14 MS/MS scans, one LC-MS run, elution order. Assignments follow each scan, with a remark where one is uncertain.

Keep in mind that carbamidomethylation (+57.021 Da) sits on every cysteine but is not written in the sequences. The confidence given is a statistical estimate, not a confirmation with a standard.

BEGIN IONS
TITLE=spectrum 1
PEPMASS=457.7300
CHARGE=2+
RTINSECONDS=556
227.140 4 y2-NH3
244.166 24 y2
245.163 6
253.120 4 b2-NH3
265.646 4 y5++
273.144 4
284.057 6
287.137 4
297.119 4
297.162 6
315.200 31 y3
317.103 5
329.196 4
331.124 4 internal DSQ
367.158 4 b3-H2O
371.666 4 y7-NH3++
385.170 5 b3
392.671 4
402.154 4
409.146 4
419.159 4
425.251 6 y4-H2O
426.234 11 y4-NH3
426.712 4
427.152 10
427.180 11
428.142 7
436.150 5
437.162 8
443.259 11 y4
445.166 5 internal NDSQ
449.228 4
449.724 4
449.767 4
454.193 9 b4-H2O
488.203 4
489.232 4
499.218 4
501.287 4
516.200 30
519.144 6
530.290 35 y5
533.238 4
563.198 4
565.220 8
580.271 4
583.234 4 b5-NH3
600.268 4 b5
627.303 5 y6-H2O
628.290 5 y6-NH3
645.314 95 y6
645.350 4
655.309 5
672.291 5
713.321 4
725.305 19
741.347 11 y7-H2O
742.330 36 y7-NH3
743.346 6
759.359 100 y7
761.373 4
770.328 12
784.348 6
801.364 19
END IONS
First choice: (ac)-LNDSQAPK (85%)

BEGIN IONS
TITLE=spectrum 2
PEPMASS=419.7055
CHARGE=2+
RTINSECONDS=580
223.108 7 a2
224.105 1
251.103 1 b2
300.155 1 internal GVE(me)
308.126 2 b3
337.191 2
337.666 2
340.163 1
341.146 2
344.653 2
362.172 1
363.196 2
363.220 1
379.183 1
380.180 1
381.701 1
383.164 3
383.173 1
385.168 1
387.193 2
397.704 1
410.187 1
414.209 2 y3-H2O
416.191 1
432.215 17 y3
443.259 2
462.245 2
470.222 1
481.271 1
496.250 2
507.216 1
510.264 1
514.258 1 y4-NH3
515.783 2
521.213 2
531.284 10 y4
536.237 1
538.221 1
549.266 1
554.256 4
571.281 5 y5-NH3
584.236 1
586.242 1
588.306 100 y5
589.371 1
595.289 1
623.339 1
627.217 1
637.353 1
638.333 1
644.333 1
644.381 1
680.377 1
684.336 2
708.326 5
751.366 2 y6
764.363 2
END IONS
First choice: SYGVE(me)NR (75%); or SYGVENR(me) (10%)

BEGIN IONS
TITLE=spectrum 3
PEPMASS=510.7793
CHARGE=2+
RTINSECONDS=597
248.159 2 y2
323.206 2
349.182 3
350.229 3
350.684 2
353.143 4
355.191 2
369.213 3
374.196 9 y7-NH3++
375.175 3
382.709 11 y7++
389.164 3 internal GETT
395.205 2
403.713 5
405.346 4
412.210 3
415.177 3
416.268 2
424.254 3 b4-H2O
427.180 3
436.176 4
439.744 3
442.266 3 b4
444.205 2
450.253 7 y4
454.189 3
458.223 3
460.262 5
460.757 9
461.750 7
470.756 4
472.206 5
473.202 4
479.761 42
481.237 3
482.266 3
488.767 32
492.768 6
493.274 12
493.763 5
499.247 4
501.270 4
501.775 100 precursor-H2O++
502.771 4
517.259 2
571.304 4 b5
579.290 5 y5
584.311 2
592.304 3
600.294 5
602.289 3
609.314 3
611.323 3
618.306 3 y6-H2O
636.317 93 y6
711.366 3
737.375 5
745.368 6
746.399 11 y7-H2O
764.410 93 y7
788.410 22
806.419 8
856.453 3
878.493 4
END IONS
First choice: (ac)-TLKGETTTK (80%)

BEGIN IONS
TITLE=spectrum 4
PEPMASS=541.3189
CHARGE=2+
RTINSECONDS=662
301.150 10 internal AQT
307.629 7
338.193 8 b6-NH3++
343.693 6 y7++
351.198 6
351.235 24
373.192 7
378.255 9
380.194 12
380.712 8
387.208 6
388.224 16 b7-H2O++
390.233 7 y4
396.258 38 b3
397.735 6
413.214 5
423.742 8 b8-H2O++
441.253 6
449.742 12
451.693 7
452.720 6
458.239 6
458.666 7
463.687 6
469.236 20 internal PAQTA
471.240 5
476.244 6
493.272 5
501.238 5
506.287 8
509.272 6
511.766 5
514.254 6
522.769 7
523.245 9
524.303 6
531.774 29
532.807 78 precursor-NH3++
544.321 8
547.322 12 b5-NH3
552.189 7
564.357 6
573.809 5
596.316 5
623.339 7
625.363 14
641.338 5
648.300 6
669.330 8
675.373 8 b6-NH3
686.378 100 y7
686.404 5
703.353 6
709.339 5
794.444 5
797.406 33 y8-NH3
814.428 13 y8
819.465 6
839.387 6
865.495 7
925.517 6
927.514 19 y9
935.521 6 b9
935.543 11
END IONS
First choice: (+26)-KLQPAQTAAK (75%)

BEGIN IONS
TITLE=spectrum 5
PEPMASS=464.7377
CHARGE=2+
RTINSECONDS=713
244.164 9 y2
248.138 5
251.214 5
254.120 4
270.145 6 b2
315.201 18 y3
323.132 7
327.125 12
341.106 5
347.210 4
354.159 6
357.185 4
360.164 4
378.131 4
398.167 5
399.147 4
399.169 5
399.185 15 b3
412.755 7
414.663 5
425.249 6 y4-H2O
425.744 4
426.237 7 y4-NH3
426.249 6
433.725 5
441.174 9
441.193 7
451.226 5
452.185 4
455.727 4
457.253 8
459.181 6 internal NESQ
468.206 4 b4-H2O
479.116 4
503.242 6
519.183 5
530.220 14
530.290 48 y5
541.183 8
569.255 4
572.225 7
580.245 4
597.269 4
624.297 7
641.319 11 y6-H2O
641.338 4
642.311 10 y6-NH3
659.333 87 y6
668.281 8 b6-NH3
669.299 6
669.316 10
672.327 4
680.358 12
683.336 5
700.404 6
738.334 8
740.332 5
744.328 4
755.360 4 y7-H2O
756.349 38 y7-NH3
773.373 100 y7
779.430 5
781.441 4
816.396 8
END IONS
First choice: (ac)-LNESQAPK (85%)

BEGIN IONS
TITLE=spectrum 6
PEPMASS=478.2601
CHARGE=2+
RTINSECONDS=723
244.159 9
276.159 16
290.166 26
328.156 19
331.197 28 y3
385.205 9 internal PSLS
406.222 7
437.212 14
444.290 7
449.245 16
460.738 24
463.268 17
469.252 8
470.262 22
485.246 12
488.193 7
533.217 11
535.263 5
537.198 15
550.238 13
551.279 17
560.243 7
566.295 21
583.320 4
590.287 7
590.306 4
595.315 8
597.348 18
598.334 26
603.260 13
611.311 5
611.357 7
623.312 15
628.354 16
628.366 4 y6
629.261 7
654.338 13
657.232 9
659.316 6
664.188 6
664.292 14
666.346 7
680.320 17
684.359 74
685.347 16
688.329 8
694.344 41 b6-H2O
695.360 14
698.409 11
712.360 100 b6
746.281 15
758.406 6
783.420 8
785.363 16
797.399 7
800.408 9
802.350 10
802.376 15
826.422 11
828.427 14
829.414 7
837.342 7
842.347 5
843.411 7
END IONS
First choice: (ac)-REPSLSPK (80%)

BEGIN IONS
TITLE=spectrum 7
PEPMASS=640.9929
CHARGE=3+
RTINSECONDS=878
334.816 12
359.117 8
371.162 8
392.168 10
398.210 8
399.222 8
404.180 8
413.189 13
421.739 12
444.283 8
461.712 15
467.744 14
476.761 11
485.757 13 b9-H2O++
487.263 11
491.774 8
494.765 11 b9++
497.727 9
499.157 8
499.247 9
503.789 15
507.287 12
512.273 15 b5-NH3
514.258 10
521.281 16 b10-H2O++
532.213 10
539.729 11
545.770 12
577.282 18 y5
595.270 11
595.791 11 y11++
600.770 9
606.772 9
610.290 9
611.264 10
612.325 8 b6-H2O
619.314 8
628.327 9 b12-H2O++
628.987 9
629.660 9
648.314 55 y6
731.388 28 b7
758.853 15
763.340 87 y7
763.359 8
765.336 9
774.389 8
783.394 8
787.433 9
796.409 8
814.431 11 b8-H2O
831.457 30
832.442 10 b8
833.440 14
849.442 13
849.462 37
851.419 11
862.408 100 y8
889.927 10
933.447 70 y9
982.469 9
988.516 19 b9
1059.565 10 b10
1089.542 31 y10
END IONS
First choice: TLKGETTTK(fo)AVDAETAEK (40%)

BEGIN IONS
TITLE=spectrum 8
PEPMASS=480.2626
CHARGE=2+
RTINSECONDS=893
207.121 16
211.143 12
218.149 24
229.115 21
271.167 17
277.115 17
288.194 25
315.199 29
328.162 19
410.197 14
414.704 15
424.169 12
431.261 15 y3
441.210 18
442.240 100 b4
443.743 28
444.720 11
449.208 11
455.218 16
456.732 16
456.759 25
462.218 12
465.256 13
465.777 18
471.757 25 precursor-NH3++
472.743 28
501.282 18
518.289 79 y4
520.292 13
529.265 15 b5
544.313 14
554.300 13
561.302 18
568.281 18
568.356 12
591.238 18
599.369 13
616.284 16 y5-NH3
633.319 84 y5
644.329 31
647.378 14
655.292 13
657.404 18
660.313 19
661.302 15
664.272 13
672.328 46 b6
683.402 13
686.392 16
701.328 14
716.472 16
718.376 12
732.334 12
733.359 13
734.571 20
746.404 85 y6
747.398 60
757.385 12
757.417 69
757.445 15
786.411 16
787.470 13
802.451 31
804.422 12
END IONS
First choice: GRLDSE(me)LR (90%)

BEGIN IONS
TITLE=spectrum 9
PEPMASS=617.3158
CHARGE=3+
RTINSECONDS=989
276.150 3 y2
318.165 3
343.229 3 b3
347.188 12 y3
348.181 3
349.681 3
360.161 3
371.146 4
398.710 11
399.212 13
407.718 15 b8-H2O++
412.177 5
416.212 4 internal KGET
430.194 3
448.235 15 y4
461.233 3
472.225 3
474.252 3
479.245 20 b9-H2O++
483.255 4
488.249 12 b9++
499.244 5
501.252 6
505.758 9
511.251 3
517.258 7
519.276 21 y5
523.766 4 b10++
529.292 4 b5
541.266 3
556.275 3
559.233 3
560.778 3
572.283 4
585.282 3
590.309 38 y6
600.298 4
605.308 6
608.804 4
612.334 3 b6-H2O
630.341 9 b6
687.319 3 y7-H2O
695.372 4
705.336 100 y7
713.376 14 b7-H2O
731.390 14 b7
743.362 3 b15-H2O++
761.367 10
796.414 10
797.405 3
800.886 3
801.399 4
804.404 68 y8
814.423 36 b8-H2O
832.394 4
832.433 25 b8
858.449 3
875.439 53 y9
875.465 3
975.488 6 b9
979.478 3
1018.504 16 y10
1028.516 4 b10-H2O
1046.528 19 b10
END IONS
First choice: TLKGETTTE(me)AVDAATAEK (90%)

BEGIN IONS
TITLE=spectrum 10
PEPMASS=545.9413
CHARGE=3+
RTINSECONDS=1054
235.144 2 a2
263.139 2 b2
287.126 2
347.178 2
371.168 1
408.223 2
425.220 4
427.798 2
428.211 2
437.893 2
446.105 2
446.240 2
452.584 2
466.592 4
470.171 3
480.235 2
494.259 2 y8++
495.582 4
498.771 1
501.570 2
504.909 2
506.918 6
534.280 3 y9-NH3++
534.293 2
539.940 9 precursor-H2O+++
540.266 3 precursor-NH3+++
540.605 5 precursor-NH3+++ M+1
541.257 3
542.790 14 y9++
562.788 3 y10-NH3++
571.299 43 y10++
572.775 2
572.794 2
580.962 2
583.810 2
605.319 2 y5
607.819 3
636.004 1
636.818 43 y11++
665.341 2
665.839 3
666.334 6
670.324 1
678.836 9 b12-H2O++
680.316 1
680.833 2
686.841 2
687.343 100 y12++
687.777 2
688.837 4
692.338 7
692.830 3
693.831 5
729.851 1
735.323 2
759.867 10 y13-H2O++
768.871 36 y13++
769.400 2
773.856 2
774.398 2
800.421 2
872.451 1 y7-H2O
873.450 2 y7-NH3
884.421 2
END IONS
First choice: VYTMGPPREE(me)LSSR (60%); or VYTMGPPRE(me)ELSSR (10%); or VYTMGPPR(me)EELSSR (10%); or VYTMGPPREELSSR(me) (10%)

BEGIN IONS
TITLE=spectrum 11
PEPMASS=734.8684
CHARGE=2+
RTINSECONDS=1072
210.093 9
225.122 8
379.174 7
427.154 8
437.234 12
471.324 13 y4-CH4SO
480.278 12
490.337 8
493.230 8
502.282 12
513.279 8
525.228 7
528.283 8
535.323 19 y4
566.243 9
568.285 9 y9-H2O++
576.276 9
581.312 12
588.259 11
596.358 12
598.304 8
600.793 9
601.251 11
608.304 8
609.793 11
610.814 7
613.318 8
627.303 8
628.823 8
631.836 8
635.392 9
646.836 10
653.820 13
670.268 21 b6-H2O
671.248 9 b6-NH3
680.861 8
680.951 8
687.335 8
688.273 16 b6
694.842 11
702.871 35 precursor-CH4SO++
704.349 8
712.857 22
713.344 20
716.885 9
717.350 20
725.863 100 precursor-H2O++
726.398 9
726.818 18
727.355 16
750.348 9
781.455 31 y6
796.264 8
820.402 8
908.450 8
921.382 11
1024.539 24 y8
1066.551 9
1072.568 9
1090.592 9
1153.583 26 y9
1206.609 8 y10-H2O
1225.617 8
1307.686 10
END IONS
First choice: (ac)-TTAENEFVM(ox)LKK (35%)

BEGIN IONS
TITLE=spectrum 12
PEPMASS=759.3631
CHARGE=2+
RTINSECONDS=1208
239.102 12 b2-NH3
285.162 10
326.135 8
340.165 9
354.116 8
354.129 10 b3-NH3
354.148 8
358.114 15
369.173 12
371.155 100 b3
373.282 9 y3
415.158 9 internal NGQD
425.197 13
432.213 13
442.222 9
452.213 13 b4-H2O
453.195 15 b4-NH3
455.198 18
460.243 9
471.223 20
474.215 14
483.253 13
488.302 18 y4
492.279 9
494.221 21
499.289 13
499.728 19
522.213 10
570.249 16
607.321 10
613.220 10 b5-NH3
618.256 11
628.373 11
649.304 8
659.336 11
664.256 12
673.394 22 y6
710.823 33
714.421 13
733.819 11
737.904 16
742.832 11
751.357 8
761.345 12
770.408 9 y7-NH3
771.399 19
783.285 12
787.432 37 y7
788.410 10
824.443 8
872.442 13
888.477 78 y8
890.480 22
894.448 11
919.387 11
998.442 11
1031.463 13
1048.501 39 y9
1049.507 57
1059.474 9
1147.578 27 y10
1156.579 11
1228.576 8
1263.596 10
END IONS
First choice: (ac)-VNDVCTNGQDLIK (75%)

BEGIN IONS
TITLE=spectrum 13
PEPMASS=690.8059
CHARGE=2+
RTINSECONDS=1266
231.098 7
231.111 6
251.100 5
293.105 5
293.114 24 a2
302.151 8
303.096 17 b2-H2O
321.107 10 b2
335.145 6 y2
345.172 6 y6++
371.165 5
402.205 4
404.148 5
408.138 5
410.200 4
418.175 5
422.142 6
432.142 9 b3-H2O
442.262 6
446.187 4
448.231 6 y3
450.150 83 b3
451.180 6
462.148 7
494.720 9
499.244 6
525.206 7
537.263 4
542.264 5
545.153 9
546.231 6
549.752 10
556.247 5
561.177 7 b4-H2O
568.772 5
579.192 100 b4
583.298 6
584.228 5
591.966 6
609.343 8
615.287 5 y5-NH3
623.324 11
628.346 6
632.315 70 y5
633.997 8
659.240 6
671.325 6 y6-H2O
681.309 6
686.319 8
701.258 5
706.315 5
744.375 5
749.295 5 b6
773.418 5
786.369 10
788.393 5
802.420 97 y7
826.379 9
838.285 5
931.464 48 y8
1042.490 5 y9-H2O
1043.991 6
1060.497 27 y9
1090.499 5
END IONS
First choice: (ac)-DYEEIGPSICR (85%)

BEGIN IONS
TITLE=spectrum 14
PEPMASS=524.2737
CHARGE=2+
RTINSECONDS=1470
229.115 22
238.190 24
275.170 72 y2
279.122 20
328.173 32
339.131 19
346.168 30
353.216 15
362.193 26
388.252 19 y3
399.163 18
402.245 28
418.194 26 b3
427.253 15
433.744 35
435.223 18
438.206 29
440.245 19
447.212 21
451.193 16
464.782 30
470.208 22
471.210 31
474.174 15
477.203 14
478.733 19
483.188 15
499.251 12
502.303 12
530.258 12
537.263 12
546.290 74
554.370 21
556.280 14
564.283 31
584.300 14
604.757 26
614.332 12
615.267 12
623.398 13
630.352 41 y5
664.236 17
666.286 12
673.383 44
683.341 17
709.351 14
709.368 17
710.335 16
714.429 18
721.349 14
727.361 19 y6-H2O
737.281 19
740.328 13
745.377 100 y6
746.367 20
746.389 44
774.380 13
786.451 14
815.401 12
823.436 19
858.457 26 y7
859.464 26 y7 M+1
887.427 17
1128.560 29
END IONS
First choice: (ac)-FLDQNLQK (90%)

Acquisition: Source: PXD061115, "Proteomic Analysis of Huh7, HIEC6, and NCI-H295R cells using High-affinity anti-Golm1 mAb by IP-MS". The sample under study is from Homo sapiens. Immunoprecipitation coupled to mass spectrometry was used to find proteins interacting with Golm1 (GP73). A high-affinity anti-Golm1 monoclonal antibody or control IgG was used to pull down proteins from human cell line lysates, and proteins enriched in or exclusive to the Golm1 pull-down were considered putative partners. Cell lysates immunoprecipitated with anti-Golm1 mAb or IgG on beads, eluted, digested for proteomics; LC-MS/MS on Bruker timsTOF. Enzyme used for proteolysis: trypsin. Recorded on Bruker Daltonics timsTOF series.